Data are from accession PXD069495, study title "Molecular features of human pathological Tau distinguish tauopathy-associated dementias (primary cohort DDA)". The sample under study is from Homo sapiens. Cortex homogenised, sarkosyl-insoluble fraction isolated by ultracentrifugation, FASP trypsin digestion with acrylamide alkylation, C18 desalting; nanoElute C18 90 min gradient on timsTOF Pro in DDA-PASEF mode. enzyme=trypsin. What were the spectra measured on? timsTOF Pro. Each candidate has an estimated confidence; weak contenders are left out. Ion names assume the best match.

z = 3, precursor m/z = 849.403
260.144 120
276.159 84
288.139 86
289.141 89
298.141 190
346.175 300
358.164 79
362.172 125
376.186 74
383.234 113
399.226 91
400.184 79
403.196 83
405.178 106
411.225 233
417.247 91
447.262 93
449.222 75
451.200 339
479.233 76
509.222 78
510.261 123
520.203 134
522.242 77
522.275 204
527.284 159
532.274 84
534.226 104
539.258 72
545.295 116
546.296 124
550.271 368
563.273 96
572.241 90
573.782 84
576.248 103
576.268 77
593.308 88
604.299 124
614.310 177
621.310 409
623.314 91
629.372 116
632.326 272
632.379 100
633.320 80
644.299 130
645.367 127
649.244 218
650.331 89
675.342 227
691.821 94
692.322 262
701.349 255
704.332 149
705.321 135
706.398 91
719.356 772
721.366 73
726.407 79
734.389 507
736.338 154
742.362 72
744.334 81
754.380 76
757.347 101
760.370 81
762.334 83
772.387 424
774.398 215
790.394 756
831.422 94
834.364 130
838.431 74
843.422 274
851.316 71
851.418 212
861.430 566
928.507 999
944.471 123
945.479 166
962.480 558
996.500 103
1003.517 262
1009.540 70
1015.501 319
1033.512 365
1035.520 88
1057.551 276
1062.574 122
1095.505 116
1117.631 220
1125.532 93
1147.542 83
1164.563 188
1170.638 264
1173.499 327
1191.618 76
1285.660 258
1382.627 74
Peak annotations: y2 276.159, y5 545.295, y6 632.326, y7 719.356, y8 790.394, y9 861.430, y10 962.480, y11 1033.512, y12 1164.563, b2 288.139, b3 451.200, b4 550.271, b5 621.310, b6 734.389, b8 996.500, b9 1125.532, b11 1382.627, y5-18 527.284, y6-18 614.310, y7-18 701.349, y8-18 772.387, y9-18 843.422, y10-18 944.471, y11-18 1015.501, y12-17 1147.542, y12-18^2+ 573.782, b7-18 831.422, a2 260.144, a4 522.275, a5 593.308, a6 706.398, int(LDF) 376.186, int(VALD) 399.226, int(FEQ) 405.178, int(YVAL) 447.262, int(DFEQ) 520.203
Putative peptide: LC(pam)YVALDFEQEMATAASSSS(-h2o)LEK
Chance of being right: 35%
Also possible: LC(pam)YVALDFEQEMATAASSS(-h2o)SLEK (35%); LC(pam)YVALDFEQEMATAASSSSLE(-h2o)K (10%)